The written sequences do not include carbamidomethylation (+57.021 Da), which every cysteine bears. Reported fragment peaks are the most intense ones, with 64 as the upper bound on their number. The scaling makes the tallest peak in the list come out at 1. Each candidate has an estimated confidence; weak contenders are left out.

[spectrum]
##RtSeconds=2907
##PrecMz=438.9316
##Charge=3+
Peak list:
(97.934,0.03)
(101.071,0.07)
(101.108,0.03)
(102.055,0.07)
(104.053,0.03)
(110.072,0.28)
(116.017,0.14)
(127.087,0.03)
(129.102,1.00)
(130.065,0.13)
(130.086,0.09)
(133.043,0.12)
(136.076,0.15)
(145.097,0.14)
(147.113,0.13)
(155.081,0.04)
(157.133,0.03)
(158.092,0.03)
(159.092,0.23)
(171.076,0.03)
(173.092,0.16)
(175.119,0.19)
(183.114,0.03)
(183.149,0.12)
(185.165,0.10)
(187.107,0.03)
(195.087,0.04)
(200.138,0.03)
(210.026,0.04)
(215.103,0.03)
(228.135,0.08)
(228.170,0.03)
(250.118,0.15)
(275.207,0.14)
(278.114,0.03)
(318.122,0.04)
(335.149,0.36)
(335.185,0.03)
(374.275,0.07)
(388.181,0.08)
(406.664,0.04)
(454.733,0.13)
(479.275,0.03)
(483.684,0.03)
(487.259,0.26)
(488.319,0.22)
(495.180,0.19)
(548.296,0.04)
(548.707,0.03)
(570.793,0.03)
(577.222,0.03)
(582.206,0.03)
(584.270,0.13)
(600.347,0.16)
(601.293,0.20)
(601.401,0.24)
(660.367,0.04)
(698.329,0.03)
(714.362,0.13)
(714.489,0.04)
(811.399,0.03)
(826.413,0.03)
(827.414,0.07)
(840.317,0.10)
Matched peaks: 101.108 -> a1+ | 129.102 -> y1-H2O+ | 130.086 -> y1-NH3+ | 147.113 -> y1+ | 275.207 -> y2+ | 374.275 -> y3+ | 388.181 -> b4+ | 488.319 -> y4+ | 584.270 -> b6-NH3+ | 601.293 -> b6+ | 601.401 -> y5+ | 714.489 -> y6+
Potential peptides:
#1 KSDGVNIINVKK, probability 99%
PTMs: none; Formula: C57H103N17O18; Bonds covered: 7 of 11; Organism: Nematostella vectensis; Neutral mass: 1313.773 Da

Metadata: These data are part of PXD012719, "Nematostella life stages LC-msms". Organism: Nematostella vectensis. Peptides were generated by digestion with trypsin. The instrument in this experiment was Q Exactive; ions were fragmented by HCD.